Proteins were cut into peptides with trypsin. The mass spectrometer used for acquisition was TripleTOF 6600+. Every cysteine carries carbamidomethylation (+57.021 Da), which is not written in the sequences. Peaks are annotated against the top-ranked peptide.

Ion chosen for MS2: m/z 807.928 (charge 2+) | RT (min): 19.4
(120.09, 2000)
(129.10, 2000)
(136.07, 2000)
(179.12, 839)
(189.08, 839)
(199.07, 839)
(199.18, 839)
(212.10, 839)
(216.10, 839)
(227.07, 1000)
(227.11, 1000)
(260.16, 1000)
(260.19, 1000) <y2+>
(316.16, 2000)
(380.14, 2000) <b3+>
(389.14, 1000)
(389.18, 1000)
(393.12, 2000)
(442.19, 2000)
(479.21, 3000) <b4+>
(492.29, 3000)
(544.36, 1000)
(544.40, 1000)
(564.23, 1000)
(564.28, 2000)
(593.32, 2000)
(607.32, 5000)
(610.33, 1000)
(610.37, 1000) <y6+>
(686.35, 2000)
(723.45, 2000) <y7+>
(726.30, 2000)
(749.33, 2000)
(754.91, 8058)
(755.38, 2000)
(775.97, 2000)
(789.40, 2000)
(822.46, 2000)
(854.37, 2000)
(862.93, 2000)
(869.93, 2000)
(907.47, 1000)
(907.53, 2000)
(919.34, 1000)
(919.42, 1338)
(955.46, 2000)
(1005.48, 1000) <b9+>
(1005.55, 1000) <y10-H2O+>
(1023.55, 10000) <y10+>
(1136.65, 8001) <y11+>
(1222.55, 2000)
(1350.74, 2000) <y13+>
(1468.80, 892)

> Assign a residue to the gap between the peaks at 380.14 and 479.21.
It works out to 99.07, which fits valine (V) (residue mass 99.07).

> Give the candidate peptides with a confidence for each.
YTDVIGENLGGHVIK, probability 0.99